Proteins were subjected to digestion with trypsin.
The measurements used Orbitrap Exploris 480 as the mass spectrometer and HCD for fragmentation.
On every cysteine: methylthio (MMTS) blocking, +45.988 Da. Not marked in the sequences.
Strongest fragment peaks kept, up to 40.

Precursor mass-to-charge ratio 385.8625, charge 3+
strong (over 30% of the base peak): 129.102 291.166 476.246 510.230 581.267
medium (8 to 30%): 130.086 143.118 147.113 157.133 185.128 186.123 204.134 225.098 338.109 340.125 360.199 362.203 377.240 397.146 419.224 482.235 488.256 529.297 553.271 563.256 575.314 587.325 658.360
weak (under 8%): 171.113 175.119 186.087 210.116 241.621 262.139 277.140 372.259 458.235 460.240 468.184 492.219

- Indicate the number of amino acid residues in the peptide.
  Number of residues: 13.

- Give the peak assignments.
  129.102 is y1-H2O; 130.086 is y1-NH3; 143.118 is GL-CO internal; 147.113 is y1; 171.113 is GL internal; 186.087 is GGA internal; 186.123 is y2-H2O; 204.134 is y2; 210.116 is y5++; 225.098 is b2; 291.166 is y3; 340.125 is b3; 362.203 is y4; 397.146 is b4; 419.224 is y5; 458.235 is y6-H2O; 476.246 is y6; 482.235 is a5; 492.219 is b5-H2O; 510.230 is b5; 553.271 is a6; 563.256 is b6-H2O; 575.314 is y7; 581.267 is b6

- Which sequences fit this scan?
  SHDGLAVGGASGK - near certain
Probably mixed in: LAVQANR (2+), giving 175.119 is y1; 185.128 is b2; 360.199 is y3; 488.256 is y4; 587.325 is y5; 658.360 is y6